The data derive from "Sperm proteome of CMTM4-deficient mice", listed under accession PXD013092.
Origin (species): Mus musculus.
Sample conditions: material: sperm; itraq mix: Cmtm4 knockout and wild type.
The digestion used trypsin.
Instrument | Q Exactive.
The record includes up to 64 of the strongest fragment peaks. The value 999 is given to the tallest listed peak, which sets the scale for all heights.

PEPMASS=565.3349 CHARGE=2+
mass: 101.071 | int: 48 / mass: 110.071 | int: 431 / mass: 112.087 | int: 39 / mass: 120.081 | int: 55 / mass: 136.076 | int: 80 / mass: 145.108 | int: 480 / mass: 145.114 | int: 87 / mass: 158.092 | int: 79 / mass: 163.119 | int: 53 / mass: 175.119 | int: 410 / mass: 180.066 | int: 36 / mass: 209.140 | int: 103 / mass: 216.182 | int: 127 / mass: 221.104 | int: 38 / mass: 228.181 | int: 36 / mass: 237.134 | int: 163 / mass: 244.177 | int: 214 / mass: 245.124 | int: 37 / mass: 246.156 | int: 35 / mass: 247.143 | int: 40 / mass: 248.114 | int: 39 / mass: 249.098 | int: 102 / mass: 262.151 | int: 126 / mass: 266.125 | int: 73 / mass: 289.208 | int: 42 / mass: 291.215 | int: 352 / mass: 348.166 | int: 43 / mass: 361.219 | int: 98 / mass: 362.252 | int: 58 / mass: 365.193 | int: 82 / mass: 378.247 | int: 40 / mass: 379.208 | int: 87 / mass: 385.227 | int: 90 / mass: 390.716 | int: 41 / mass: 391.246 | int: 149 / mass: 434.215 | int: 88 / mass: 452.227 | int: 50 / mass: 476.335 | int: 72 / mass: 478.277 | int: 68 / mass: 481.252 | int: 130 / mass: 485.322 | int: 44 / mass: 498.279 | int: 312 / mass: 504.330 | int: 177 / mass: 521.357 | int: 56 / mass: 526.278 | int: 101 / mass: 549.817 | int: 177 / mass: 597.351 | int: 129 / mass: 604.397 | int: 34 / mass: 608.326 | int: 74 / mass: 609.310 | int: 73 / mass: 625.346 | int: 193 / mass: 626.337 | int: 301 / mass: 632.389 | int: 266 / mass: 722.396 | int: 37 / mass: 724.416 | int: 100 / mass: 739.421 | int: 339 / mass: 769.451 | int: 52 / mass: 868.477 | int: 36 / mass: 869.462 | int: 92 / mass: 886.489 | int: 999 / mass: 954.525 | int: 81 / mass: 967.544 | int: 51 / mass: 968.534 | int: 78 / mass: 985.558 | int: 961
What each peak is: 175.119 [y1+], 262.151 [y2+], 361.219 [y3+], 498.279 [y4+], 626.337 [y5+], 739.421 [y6+], 886.489 [y7+], 244.177 [b1+], 391.246 [b2+], 504.330 [b3+], 632.389 [b4+], 769.451 [b5+], 385.227 [b5++], 478.277 [b7++], 158.092 [y1-NH3+], 245.124 [y2-NH3+], 481.252 [y4-NH3+], 608.326 [y5-H2O+], 609.310 [y5-NH3+], 722.396 [y6-NH3+], 868.477 [y7-H2O+], 869.462 [y7-NH3+], 216.182 [a1+], 476.335 [a3+], 604.397 [a4+], 209.140 [internal HV-CO], 237.134 [internal HV], 266.125 [internal QH], 365.193 [internal QHV], 379.208 [internal LQH], 452.227 [internal QHVS], 526.278 [internal FLQH], 101.071 [imm Q], 110.071 [imm H], 112.087 [imm R-NH3], 120.081 [imm F], 145.108 [whole tag]
Best hit: (+144.10)-VFLQHVSR
Assignment confidence: confident
Formula: C49[13C]3H84N15[15N]O12; Calculated mass: 1128.6526 Da; Mass error: +2.4 ppm; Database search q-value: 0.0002; Organism: Mus musculus; Observed mass: 1128.655 Da